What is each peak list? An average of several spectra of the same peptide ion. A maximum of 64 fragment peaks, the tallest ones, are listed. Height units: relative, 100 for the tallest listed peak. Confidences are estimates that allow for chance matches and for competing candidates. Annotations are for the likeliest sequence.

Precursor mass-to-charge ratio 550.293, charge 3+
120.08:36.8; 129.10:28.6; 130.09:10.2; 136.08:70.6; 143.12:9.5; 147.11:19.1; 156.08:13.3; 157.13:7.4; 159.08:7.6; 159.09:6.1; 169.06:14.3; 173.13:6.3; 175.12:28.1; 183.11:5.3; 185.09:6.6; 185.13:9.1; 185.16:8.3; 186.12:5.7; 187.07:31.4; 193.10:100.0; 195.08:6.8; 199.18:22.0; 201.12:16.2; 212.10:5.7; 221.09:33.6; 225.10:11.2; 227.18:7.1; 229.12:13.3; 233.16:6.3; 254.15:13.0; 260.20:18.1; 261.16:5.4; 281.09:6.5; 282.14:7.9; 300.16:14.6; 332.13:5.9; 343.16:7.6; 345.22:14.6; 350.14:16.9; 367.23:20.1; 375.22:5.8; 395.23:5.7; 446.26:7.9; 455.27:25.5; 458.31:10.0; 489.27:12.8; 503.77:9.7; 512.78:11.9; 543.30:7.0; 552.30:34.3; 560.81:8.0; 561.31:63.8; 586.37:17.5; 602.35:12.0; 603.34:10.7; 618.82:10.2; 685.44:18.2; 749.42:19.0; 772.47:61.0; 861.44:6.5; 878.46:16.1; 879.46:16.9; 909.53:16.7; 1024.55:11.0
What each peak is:
561.31  y10++
772.47  y7
552.30  y10-H2O++
187.07  b2
175.12  y1
455.27  y8++
685.44  y6
586.37  y5
350.14  internal-PN(deam)H
909.53  y8
300.16  b3
345.22  y3
169.06  b2-H2O
512.78  y9++
1024.55  y9
618.82  y11++
458.31  y4
503.77  y9-H2O++
446.26  y8-H2O++
282.14  b3-H2O
159.08  a2
395.23  b4-H2O
Candidate: EGLIDPN(deam)HSVQIGIR
Conf.: secure
Chemical formula: C71H117N21O24
Bond coverage: 12 of 14
Species: Escherichia coli
Residues the ladder does not order: E1-G2, G13-I14

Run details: The sample under study is from Escherichia coli. Fragmentation technique: HCD.